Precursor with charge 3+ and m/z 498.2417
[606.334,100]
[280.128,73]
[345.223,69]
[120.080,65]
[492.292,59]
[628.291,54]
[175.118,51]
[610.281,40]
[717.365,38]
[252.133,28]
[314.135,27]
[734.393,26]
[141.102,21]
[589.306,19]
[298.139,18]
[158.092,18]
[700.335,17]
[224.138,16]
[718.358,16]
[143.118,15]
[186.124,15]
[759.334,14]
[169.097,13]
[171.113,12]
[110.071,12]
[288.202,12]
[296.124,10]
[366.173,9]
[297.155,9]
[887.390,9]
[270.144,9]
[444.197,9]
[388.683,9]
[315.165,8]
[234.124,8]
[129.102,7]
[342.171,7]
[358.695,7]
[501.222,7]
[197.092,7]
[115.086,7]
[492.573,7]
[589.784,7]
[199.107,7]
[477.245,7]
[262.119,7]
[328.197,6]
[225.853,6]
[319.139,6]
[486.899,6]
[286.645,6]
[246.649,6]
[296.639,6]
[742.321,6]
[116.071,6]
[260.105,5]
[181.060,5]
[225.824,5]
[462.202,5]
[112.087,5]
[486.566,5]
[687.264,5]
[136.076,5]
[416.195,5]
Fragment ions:
R-NH3 immonium	112.087
F immonium	120.080
int(GL-CO)	143.118
y1-NH3	158.092
int(GL)	171.113
y1	175.118
int(PT)	199.107
int(NF-CO)	234.124
y4++	246.649
int(MQ)	260.105
int(NF)	262.119
y2	288.202
int(PTD-H2O)	296.124
b2-H2O	297.155
b2-NH3	298.139
int(PTD)	314.135
b2	315.165
int(NFG)	319.139
y3-NH3	328.197
y3	345.223
b7++	444.197
y4	492.292
prec-NH3+++	492.573
b8++	501.222
y5-NH3	589.306
y10++	589.784
y5	606.334
b5-H2O	610.281
b5	628.291
y6-NH3	717.365
y6	734.393
b6	759.334
b7	887.390
What it could be:
- (+57.02)-EKPTDMQNFGLR, probability 0.55
- EK(+57.02)PTDMQNFGLR, probability 0.15
Same sequence; the site is what is uncertain.

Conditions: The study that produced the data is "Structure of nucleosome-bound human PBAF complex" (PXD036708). In terms of species, the sample is from Homo sapiens. Recorded for this sample: strain: Expi293F; material: purified recombinant PBAF complex bound to acetylated nucleosome; treatment: DSS cross-linking with ADP-BeF3. The peptides result from digestion with trypsin. These are HCD spectra acquired on Q Exactive.